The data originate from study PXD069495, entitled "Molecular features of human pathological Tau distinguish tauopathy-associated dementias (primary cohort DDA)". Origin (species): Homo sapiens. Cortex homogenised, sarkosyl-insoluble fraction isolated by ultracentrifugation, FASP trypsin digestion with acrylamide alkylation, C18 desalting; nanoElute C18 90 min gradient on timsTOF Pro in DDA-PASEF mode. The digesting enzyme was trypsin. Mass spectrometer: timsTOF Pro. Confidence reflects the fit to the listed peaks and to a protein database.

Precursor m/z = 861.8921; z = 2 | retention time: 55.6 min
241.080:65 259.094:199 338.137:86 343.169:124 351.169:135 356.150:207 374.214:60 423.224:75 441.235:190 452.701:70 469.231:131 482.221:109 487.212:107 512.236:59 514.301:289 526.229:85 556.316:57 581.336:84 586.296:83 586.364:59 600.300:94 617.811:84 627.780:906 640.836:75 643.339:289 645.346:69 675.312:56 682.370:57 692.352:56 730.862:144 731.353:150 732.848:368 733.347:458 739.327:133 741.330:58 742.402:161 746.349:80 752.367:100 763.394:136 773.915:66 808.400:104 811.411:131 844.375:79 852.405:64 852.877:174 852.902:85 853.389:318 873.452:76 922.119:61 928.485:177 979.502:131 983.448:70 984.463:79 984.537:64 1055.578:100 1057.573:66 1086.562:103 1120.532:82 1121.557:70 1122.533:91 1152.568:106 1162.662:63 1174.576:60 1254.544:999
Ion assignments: 351.169: y3 +FGQ, 983.448: y8, 1254.544: y10 +PC[Propionamide], 627.780: y10^2, 732.848: y12^2 +PI, 259.094: b2 +EE, 356.150: b3 +P, 469.231: b4 +I, 675.312: y11-H2O^2, 241.080: b2-H2O, 338.137: b3-H2O, 441.235: a4, 852.877: precursor-H2O^2, 853.389: precursor-NH3^2, 733.347: y12^2+i
Putative IDs:
#1 EEPIPC[Propionamide]TAHWHFGQ [90%]
Molecular formula: C78H107N21O22S | Calculated monoisotopic mass: 1721.7620 Da | Bonds covered: 5 of 13 | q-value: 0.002 | Protein's organism: Homo sapiens | Measured neutral mass: 1721.770 Da | Order taken from the database: P5-C6, T7-H11, F12-Q14